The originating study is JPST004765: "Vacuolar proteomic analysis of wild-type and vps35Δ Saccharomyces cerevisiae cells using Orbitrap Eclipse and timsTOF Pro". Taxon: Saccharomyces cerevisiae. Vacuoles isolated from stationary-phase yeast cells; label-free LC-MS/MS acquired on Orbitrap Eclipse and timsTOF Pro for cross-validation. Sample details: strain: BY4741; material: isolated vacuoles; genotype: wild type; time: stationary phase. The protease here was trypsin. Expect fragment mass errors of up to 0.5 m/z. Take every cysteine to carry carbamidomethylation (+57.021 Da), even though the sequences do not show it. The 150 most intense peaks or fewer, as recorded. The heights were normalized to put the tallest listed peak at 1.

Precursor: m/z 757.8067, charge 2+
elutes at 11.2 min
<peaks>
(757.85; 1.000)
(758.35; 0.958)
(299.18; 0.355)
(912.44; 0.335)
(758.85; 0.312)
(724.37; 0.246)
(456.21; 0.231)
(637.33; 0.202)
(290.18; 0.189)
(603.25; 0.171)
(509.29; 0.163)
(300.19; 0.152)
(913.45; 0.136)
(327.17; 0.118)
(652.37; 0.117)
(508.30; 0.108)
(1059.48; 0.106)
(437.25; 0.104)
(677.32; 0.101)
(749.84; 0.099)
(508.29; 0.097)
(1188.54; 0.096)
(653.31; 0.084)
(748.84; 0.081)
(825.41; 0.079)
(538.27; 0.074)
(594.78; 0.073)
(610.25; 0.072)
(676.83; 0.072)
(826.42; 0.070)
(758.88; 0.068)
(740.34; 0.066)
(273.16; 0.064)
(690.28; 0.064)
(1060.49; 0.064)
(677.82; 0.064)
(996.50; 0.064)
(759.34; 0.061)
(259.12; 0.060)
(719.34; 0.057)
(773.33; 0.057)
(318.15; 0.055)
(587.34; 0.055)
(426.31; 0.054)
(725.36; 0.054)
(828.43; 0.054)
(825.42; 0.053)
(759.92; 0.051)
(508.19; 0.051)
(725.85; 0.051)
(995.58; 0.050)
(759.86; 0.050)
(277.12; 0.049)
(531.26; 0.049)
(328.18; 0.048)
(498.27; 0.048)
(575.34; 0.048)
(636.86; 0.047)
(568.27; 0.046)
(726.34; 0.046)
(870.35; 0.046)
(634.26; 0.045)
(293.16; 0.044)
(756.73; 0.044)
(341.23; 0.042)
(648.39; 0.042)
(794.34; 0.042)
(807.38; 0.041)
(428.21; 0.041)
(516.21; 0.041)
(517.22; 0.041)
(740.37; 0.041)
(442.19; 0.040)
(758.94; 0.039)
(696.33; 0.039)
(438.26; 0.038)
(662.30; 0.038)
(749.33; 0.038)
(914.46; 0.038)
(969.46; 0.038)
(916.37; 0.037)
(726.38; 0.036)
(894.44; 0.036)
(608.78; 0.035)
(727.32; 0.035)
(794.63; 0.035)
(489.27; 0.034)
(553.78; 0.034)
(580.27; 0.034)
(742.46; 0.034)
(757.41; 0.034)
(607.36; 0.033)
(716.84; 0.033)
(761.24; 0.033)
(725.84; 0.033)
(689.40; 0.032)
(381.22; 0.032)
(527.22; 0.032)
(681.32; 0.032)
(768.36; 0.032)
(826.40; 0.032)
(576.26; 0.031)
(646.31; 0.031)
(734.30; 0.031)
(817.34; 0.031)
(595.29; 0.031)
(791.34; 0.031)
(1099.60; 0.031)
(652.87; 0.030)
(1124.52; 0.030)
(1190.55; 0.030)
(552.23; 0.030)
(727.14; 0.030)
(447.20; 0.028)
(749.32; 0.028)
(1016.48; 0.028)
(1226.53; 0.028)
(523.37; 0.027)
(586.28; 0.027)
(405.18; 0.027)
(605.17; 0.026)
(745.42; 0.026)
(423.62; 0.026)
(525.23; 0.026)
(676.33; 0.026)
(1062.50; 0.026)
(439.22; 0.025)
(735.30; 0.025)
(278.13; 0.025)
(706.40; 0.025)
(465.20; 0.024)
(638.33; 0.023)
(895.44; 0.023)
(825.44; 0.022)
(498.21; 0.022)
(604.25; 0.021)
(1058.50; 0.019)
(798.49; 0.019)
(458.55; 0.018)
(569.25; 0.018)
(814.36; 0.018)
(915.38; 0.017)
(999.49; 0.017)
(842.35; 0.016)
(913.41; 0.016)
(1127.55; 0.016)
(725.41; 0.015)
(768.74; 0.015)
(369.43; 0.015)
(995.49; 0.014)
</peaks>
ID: YYEM[Oxidation]STSEAFDR
Match probability: 0.99
Modifications: oxidation on M4 | Elemental formula: C65H91N15O25S | Calculated mass: 1513.6031 Da | Mass error: -2.8 ppm | Intensity explained: 29% | Cleavages seen: 10 of 11 | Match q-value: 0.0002 | Protein match: Plasma membrane ATPase 1 (PMA1, P05030) | Species: Saccharomyces cerevisiae | Observed mass: 1513.599 Da | Termini: one end was not made by the enzyme | Residues whose order the peaks leave open: D11-R12
Marked peaks: y2-NH3 = 273.16 | y2 = 290.18 | a2 = 299.18 | b2 = 327.17 | a3 = 428.21 | y3 = 437.25 | b3 = 456.21 | y4 = 508.30 | b4 = 603.25 | b4+i = 604.25 | y5 = 637.33 | y5+i = 638.33 | a5 = 662.30 | y11²⁺ = 676.33 | b5 = 690.28 | y6-H2O = 706.40 | y6 = 724.37 | y6+i = 725.36 | precursor-H2O²⁺ = 748.84 | b6-H2O = 773.33 | b6 = 791.34 | y7-H2O = 807.38 | y7 = 825.41 | y8-H2O = 894.44 | y8 = 912.44 | y8+i = 913.41 | y9 = 1059.48 | y10 = 1188.54